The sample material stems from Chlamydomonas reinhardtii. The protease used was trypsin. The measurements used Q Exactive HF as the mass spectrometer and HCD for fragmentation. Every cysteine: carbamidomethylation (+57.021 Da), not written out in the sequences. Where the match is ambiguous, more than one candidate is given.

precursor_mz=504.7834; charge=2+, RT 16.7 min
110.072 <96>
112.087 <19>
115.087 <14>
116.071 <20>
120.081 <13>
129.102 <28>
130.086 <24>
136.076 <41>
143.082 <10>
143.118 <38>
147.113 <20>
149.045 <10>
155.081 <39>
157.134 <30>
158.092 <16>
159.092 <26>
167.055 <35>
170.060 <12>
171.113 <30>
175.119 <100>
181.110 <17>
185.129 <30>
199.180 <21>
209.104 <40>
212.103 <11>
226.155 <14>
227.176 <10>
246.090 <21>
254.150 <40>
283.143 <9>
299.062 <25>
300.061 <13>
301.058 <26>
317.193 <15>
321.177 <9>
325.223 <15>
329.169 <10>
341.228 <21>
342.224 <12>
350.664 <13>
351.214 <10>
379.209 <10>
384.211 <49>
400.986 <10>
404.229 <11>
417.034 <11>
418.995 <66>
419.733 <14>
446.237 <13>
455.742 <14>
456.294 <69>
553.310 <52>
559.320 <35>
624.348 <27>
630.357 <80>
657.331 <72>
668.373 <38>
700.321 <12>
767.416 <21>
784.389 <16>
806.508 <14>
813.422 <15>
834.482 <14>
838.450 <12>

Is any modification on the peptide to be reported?
No, none.

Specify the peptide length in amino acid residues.
10 residues.

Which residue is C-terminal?
Arginine, R.

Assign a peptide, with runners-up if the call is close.
GLAHALEAAR (prob. 99%)

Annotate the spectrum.
immonium H (110.072), immonium R-NH3 (112.087), a2 (143.118), y1-NH3 (158.092), b2 (171.113), y1 (175.119), y3 (317.193), a4 (351.214), b4 (379.209), y7 2+ (384.211), y8 2+ (419.733), y4 (446.237), y5 (559.320), y6 (630.357), y7 (767.416), y8 (838.450)

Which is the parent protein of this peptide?
Cilia- and flagella-associated protein 54 (CFAP54, A8J666), residues 2329 to 2338; number of other genes with the same peptide: 1.

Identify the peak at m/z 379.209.
Assignment for m/z 379.209: b4, i.e. the first 4 residues (GLAH), charge 1+.

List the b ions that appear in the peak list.
b2 and b4.

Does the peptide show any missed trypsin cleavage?
No missed sites.